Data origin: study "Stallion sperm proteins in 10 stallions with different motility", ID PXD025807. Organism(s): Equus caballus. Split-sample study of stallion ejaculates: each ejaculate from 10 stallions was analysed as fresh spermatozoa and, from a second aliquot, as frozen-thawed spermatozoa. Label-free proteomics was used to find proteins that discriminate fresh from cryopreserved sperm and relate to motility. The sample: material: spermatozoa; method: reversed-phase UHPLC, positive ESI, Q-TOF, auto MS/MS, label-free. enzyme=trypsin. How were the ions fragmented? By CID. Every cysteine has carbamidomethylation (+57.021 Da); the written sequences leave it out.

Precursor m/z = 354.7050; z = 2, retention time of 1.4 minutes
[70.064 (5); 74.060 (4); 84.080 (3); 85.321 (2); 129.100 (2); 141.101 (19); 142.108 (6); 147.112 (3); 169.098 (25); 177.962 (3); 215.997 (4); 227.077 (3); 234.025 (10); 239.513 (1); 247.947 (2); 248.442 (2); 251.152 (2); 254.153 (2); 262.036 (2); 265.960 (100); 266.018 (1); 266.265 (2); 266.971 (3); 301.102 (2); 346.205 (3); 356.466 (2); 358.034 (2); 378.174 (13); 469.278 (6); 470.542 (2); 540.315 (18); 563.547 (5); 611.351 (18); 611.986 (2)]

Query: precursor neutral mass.
Take the m/z, subtract 1.00728, multiply what remains by 2, and you get 707.395 Da.

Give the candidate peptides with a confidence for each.
  PAAPAGPK 95%

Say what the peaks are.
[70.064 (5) [imm. P]; 74.060 (4) [unknown]; 84.080 (3) [imm. K-NH3]; 85.321 (2) [unknown]; 129.100 (2) [unknown]; 141.101 (19) [a2]; 142.108 (6) [unknown]; 147.112 (3) [y1]; 169.098 (25) [b2]; 177.962 (3) [unknown]; 215.997 (4) [unknown]; 227.077 (3) [unknown]; 234.025 (10) [unknown]; 239.513 (1) [unknown]; 247.947 (2) [unknown]; 248.442 (2) [unknown]; 251.152 (2) [unknown]; 254.153 (2) [unknown]; 262.036 (2) [unknown]; 265.960 (100) [unknown]; 266.018 (1) [unknown]; 266.265 (2) [unknown]; 266.971 (3) [unknown]; 301.102 (2) [unknown]; 346.205 (3) [unknown]; 356.466 (2) [unknown]; 358.034 (2) [unknown]; 378.174 (13) [unknown]; 469.278 (6) [y5]; 470.542 (2) [unknown]; 540.315 (18) [y6]; 563.547 (5) [unknown]; 611.351 (18) [y7]; 611.986 (2) [unknown]]